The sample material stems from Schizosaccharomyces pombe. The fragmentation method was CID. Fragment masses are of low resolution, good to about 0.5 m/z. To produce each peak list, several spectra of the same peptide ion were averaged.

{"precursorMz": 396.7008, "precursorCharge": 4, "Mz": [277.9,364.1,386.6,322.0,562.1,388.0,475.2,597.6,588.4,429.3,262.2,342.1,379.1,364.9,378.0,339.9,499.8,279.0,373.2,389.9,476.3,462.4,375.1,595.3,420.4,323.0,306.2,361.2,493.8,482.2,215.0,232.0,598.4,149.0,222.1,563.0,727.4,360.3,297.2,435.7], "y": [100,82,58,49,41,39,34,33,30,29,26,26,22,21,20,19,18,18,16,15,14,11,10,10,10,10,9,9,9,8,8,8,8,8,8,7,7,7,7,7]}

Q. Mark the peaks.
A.
m/z 262.2: y_2 +DK
m/z 462.4: y_4 +AE
m/z 727.4: y_7 +PPA
m/z 364.1: y_7++
m/z 482.2: y_9++ +VH
m/z 322.0: y_9+++
m/z 595.3: y_11++ +PE
m/z 499.8: y_14+++ +GHL
m/z 429.3: b_8++
m/z 562.1: b_11++ +PPA
m/z 375.1: b_11+++
m/z 597.6: b_12++ +A
m/z 373.2: y_3-H2O
m/z 420.4: b_8-H2O++
m/z 588.4: b_12-H2O++

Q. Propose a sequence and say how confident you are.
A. SGHLPEVHPPAAEDK
Confidence: very high, 99%
Alternative assignments: none close

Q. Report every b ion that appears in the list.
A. b8, b11 and b12.

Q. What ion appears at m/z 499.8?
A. m/z 499.8 is assigned as y_14+++, that is, the last 14 residues (GHLPEVHPPAAEDK), charge 3+.